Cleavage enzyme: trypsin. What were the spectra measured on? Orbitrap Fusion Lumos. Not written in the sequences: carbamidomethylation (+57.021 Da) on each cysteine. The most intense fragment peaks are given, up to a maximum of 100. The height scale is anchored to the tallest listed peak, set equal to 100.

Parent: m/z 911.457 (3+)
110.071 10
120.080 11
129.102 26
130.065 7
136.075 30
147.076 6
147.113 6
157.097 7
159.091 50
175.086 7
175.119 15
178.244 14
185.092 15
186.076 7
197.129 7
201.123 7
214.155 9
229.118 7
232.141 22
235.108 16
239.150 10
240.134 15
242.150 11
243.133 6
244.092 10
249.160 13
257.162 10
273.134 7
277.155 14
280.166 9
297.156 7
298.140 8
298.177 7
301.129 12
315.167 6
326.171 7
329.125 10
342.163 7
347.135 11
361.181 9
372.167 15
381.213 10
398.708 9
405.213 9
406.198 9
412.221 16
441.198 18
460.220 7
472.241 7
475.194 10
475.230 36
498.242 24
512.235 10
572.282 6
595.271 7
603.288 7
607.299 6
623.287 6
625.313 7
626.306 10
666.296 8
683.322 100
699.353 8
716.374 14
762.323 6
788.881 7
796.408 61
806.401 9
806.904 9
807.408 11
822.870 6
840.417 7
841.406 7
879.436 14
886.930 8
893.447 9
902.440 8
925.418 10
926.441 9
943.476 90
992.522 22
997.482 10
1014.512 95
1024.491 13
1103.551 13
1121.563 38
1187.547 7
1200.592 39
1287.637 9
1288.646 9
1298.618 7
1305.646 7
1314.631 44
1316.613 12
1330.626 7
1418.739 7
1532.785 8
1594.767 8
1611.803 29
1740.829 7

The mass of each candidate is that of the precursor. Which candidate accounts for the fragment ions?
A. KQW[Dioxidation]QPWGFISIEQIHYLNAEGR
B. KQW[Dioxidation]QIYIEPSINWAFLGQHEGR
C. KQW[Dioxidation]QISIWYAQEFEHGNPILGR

B.

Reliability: probable, 90%
Interpreted peaks:
110.071 H immonium
120.080 b2-18^2
136.075 Y immonium
157.097 internal-PS-28
159.091 W immonium
175.119 y1
185.092 internal-PS
201.123 internal-SI
214.155 internal-QI-28
232.141 y2
239.150 b2-18
240.134 b2-17
242.150 internal-QI
243.133 internal-IE
249.160 internal-IY-28
257.162 b2
273.134 internal-NW-28
277.155 internal-IY
280.166 internal-PSI-18
297.156 internal-SIN-18
298.177 internal-PSI
301.129 internal-NW
315.167 internal-SIN
342.163 y6^2
347.135 internal-QW[Dioxidation]
361.181 y3
372.167 internal-NWA
398.708 y7^2
405.213 internal-QIY
406.198 internal-YIE
412.221 internal-PSIN
460.220 internal-W[Dioxidation]QI
472.241 y8^2
475.194 internal-QW[Dioxidation]Q
475.230 b3
498.242 y4
603.288 b4
623.287 internal-W[Dioxidation]QIY
626.306 y5
666.296 y6-17
683.322 y6
699.353 b5-17
716.374 b5
796.408 y7
806.401 y14^2
806.904 y14^2 13C
807.408 y14^2 13C2
879.436 b6
886.930 b14-17^2
926.441 y8-17
943.476 y8
992.522 b7
997.482 y9-17
1014.512 y9
1103.551 b8-18
1121.563 b8
1200.592 y10
1287.637 b10-18
1288.646 b10-18 13C
1305.646 b10
1314.631 y11
1418.739 b11
1532.785 b12
1594.767 y14-17
1611.803 y14